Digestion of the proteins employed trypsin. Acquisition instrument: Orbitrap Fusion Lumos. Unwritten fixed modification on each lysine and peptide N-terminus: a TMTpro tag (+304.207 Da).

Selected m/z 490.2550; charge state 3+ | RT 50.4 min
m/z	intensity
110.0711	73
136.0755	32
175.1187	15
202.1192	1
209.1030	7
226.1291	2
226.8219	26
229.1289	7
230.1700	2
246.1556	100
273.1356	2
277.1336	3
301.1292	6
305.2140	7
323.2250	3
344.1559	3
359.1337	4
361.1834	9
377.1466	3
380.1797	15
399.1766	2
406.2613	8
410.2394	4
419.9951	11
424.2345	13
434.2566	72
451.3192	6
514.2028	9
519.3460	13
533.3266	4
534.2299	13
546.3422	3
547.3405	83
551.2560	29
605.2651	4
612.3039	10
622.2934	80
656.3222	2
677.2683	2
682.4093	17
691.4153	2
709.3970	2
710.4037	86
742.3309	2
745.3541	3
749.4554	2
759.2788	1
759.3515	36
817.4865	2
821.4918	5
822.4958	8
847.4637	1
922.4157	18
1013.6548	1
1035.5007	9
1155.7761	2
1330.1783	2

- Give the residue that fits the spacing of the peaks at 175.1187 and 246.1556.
  The gap amounts to 71.0369; the matching residue is alanine (A) at residue mass 71.0371.

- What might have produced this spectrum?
  EIYHAW[Trp->Kynurenin]DAR, probability 90%

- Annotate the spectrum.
  110.0711,H immonium
136.0755,Y immonium
175.1187,y1
209.1030,HA internal
229.1289,y2-NH3
246.1556,y2
273.1356,YH-CO internal
301.1292,YH internal
305.2140,intact tag
344.1559,y3-NH3
361.1834,y3
377.1466,AW[Trp->Kynurenin]D internal
380.1797,y6++
399.1766,HAW[Trp->Kynurenin] internal
406.2613,a1
424.2345,b4++
434.2566,b1
514.2028,HAW[Trp->Kynurenin]D internal
519.3460,a2
534.2299,y4-NH3
547.3405,b2
551.2560,y4
605.2651,y5-NH3
612.3039,b7++
622.2934,y5
682.4093,a3
710.4037,b3
742.3309,y6-NH3
759.3515,y6
847.4637,b4
922.4157,y7
1035.5007,y8

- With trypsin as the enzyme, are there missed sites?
  No.

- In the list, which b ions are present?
  b1, b2, b3, b4 and b7.